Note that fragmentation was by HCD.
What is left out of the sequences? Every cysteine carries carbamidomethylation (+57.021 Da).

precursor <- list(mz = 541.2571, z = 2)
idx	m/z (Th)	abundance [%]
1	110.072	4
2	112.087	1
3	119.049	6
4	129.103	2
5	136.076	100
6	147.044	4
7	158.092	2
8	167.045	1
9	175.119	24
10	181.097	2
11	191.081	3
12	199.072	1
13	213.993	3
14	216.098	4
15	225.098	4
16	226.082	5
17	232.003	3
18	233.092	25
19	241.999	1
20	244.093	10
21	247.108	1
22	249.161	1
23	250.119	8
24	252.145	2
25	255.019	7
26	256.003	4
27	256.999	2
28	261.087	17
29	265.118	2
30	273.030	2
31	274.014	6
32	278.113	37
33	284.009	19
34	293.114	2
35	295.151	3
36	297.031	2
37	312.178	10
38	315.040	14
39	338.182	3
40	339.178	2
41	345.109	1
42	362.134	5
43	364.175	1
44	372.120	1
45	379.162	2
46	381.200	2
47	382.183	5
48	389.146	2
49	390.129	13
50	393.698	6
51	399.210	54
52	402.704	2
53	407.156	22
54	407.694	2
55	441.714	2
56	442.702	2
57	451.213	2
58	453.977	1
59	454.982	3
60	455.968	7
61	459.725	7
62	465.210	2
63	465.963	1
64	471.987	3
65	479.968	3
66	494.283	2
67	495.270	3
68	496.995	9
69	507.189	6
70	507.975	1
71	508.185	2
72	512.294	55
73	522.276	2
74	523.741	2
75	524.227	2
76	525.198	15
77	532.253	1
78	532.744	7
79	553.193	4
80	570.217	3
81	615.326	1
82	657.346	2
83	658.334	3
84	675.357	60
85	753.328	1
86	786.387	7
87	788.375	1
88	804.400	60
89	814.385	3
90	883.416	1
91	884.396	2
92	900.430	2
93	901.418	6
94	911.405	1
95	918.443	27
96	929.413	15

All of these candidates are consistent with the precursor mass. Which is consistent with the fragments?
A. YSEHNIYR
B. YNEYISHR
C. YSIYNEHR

Option: B; peptide: YNEYISHR. Counting the matched b and y ions gives 4 for A, 13 for B and 4 for C.

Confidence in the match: almost certain
Identified fragments: 136.076 (Y immonium); 804.400 (y6); 675.357 (y5); 512.294 (y4); 399.210 (y3); 278.113 (b2); 918.443 (y7); 175.119 (y1); 407.156 (b3); 261.087 (b2-17); 390.129 (b3-17); 244.093 (int(NE)); 312.178 (y2); 250.119 (a2); 786.387 (y6-18); 459.725 (y7^2+); 532.744 (precursor-17^2+); 393.698 (y6-18^2+); 901.418 (y7-17); 226.082 (int(NE-18)); 382.183 (y3-17); 216.098 (int(NE-28)); 225.098 (int(SH)); 110.072 (H immonium); 553.193 (b4-17); 658.334 (y5-17); 295.151 (y2-17); 570.217 (b4); 495.270 (y4-17); 338.182 (y5^2+); 293.114 (int(EY)); 494.283 (y4-18); 402.704 (y6^2+); 265.118 (int(EY-28)); 451.213 (y7-17^2+); 379.162 (a3); 158.092 (y1-17); 900.430 (y7-18); 381.200 (y3-18); 389.146 (b3-18); 657.346 (y5-18); 532.253 (precursor-18^2+); 112.087 (R-17 immonium)